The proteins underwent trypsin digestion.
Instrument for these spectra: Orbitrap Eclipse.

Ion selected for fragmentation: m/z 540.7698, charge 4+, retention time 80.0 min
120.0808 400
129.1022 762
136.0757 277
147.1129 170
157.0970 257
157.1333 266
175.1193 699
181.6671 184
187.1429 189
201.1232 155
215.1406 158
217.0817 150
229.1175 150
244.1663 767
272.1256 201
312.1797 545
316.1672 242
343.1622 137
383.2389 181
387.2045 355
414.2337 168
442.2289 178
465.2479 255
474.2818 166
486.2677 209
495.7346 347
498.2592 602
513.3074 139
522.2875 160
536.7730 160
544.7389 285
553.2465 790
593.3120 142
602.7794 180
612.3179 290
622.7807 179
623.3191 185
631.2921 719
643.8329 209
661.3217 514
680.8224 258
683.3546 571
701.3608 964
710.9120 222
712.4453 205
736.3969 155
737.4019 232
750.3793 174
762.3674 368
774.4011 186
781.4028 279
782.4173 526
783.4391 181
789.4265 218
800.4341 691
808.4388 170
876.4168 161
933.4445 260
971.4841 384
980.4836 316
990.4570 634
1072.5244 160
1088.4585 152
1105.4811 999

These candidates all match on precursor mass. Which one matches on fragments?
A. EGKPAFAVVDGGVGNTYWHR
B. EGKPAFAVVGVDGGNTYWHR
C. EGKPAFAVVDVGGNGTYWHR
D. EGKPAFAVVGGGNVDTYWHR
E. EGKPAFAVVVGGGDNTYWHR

Choice B (EGKPAFAVVGVDGGNTYWHR).

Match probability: 0.99
Interpreted peaks: 1105.4811 is y9+ | 701.3608 is b7+ | 553.2465 is y9++ | 631.2921 is y11++ | 175.1193 is y1+ | 800.4341 is b8+ | 990.4570 is y8+ | 498.2592 is y3+ | 683.3546 is b7-H2O+ | 312.1797 is y2+ | 782.4173 is b8-H2O+ | 661.3217 is y4+ | 120.0808 is imm F | 762.3674 is y5+ | 387.2045 is PAFA internal | 495.7346 is y8++ | 612.3179 is b6-H2O+ | 544.7389 is y9-NH3++ | 136.0757 is imm Y | 933.4445 is y7+ | 680.8224 is y12++ | 465.2479 is b5-H2O+ | 316.1672 is PAF internal | 602.7794 is y10++ | 622.7807 is y11-NH3++ | 750.3793 is b16++ | 876.4168 is y6+ | 1088.4585 is y9-NH3+
Apparently also in the isolation window: VGDALSDFVR (2+, m/z 539.78): 157.0970 is b2+ | 272.1256 is b3+ | 343.1622 is b4+ | 623.3191 is y5+ | 736.3969 is y6+